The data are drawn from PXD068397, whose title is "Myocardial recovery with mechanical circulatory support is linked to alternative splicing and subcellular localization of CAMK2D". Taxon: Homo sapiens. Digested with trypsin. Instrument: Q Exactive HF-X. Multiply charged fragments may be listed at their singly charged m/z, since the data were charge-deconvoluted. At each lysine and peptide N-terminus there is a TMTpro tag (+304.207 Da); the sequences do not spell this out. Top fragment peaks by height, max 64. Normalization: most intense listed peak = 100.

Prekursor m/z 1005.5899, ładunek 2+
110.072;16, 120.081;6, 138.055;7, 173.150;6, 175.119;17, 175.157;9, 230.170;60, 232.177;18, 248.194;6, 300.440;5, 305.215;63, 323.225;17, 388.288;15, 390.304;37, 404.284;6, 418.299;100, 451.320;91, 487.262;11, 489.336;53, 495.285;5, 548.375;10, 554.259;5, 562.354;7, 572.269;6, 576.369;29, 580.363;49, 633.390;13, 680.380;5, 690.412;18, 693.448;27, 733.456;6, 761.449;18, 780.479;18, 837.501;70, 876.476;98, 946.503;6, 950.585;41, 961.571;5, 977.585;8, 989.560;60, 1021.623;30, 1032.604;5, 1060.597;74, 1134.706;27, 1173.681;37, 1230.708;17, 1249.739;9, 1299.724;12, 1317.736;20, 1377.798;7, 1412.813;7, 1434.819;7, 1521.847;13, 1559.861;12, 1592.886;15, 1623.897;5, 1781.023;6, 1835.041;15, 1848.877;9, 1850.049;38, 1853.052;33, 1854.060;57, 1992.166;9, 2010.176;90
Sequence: LASGGADLALGSIEK, near certain
Chemical formula: C76[13C]14H154N18[15N]4O28
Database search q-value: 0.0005
Neutral mass: 2009.165 Da
Assignments: b1 = 418.299, b7 = 876.476, y1 = 451.320, precursor = 2010.176, b9 = 1060.597, y5 = 837.501, intact tag = 305.215, b8 = 989.560, b2 = 489.336, y2 = 580.363, y6 = 950.585, b10 = 1173.681, a1 = 390.304, y7 = 1021.623, b3 = 576.369, y8 = 1134.706, y3 = 693.448, b12 = 1317.736, b6 = 761.449, b5 = 690.412, y4 = 780.479, b11 = 1230.708, y14 = 1592.886, b4 = 633.390, y13 = 1521.847, b14 = 1559.861, b12-H2O = 1299.724, a3 = 548.375, y9 = 1249.739, y12 = 1434.819, y2-H2O = 562.354, b13-H2O = 1412.813, y11 = 1377.798, a6 = 733.456, a8 = 961.571, a9 = 1032.604